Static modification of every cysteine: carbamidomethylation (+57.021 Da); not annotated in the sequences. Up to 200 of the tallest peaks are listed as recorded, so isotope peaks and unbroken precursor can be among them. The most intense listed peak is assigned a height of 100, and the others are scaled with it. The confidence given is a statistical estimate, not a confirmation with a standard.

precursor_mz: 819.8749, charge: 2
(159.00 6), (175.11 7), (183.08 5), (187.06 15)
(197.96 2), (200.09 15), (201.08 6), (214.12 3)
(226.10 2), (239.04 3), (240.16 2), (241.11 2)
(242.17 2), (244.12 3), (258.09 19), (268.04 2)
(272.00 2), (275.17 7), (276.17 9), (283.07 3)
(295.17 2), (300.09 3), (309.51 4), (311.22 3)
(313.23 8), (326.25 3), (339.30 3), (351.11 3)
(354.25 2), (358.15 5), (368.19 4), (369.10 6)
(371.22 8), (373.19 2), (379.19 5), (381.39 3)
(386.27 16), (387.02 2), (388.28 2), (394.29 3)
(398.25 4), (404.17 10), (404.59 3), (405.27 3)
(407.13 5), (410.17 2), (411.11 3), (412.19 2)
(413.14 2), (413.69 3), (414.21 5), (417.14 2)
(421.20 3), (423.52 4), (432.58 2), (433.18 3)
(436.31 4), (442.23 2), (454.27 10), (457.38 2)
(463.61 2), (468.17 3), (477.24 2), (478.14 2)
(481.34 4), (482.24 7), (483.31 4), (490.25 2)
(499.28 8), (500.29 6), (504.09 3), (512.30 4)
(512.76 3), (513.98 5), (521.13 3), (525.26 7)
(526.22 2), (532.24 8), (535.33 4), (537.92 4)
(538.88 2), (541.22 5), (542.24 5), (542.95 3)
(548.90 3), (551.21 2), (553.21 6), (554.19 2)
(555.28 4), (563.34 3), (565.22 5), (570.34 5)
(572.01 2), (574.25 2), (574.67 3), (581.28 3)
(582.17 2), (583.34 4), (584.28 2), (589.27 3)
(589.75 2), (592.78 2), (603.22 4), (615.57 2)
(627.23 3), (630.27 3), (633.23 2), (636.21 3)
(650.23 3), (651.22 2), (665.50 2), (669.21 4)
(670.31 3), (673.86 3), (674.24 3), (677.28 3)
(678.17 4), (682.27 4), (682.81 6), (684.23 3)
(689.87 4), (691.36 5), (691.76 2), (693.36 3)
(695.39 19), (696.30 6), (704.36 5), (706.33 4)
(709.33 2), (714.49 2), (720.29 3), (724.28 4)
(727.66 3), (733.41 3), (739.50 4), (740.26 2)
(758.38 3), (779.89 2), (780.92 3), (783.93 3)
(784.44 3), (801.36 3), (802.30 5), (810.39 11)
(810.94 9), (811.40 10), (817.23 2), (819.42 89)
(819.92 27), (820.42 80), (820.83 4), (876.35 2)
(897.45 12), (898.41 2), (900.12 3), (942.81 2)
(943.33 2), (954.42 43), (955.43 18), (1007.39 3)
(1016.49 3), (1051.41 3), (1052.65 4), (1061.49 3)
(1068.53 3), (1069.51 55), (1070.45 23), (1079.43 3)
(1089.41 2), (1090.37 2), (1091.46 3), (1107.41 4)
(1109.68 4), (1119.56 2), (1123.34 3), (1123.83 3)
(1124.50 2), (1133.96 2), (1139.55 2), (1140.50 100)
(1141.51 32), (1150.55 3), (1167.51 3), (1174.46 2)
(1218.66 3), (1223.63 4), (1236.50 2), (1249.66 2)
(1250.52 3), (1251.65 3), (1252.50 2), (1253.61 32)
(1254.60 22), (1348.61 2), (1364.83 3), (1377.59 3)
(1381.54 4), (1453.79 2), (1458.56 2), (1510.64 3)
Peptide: GEAQLADGSDYQQTR (very strong)
Modified residues: none
Elemental formula: C66H103N21O28
Share of listed intensity explained: 41%
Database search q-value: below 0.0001
Protein: Uncharacterized protein (Nmar_0627, A9A394)
Taxon: Nitrosopumilus maritimus
Measured neutral mass: 1637.735 Da
Order not fixed by the main ion series: G1-E2
Marked peaks:
175.11	y1
276.17	y2
404.17	y3
532.24	y4
695.39	y5
810.39	y6
897.45	y7
954.42	y8
1069.51	y9
1140.50	y10
1253.61	y11
187.06	b2
258.09	b3
499.28	b5
570.34	b6
1107.41	b11
1051.41	y9-H2O
368.19	b4-H2O
369.10	b4-NH3
481.34	b5-H2O
482.24	b5-NH3
1089.41	b11-H2O
358.15	a4
386.27	b4 or y3-H2O
810.94	parent-H2O²⁺
696.30	y5 M+1
898.41	y7 M+1
955.43	y8 M+1
1070.45	y9 M+1
1141.51	y10 M+1
1254.60	y11 M+1

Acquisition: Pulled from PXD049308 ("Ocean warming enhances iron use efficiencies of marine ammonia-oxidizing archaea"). Organism(s): Nitrosopumilus maritimus SCM1. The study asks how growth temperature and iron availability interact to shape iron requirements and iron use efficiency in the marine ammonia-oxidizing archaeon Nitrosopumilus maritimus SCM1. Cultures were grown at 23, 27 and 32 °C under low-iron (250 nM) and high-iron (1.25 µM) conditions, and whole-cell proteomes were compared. Sample details: strain: SCM1; material: whole cells; medium: trace metal clean medium with 1 mM ammonia. The proteins had been digested by trypsin. The data come from Orbitrap Fusion. Expect fragment mass errors of up to 0.5 m/z.